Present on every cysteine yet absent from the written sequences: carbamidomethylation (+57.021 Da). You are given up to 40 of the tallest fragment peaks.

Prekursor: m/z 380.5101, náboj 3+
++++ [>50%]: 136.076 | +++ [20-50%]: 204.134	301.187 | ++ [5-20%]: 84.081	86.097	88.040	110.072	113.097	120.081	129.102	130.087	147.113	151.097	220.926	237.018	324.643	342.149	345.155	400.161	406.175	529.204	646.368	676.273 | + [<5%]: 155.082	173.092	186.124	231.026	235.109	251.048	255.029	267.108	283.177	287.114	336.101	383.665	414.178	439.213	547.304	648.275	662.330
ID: DFHEFYPGK [near certain, 99%]
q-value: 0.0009
Observed mass: 1138.508 Da
Order not shown by the fragments: D1-F2
Annotation: 136.076 = imm. Y | 301.187 = y(3) | 204.134 = y(2) | 151.097 = y(3)++ | 529.204 = b(4) | 120.081 = imm. F | 147.113 = y(1) | 129.102 = y(1)-H2O | 676.273 = b(5) | 84.081 = imm. K-NH3 | 110.072 = imm. H | 130.087 = y(1)-NH3 | 400.161 = b(3) | 88.040 = a(1) | 648.275 = a(5) | 186.124 = y(2)-H2O | 267.108 = internal HE | 439.213 = y(7)++ | 235.109 = a(2) | 155.082 = internal PG | 414.178 = internal FHE | 283.177 = y(3)-H2O

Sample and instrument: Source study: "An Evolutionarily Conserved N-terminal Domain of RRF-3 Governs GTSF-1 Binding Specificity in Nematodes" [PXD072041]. The study's record names Caenorhabditis briggsae and Pristionchus pacificus. Peptides were produced with trypsin as the protease. The fragmentation method was HCD, and the measurements were made on Q Exactive Plus.